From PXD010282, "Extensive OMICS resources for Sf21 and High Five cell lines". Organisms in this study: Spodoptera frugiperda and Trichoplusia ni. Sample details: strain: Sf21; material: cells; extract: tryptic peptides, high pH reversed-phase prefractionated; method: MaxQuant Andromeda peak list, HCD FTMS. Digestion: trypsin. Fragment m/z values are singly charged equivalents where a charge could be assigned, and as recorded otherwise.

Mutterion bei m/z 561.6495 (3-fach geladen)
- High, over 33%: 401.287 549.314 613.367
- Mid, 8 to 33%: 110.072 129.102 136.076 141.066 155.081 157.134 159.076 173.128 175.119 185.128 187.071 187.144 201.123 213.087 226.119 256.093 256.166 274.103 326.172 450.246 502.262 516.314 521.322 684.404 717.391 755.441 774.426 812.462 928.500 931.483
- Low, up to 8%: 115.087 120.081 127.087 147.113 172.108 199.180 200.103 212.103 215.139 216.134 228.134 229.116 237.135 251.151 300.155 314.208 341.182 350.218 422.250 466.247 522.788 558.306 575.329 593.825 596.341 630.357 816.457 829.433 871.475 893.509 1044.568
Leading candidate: AQIHVPAGPGAAPDLLR
Certainty: 99%
PTMs: none
Monoisotopic mass: 1681.9264 Da
Error: +0.2 ppm
Intensity explained: 62%
Cleavages seen: 11 of 16
Protein match: DNA ligase (LOC118277500, A0A9R0DSC9)
Organism: Spodoptera frugiperda
Precursor neutral mass: 1681.927 Da
Stretches of unproven order: A1-Q2, I3-H4, P6-G8
Peak identities: [(613.367, "y5"), (549.314, "b5"), (401.287, "y3"), (812.462, "y8"), (774.426, "b8"), (450.246, "b4"), (175.119, "y1"), (684.404, "y6"), (928.500, "b10"), (110.072, "imm. H"), (226.119, "int PAG"), (516.314, "y4"), (755.441, "y7"), (155.081, "int GP"), (201.123, "int DL-CO"), (326.172, "int PDL"), (521.322, "a5"), (213.087, "int PD"), (200.103, "b2"), (127.087, "int GP-CO"), (871.475, "b9"), (422.250, "a4"), (212.103, "int GPG"), (237.135, "int HV"), (596.341, "y5-NH3"), (251.151, "int IH"), (350.218, "int IHV"), (172.108, "a2"), (229.116, "int DL")]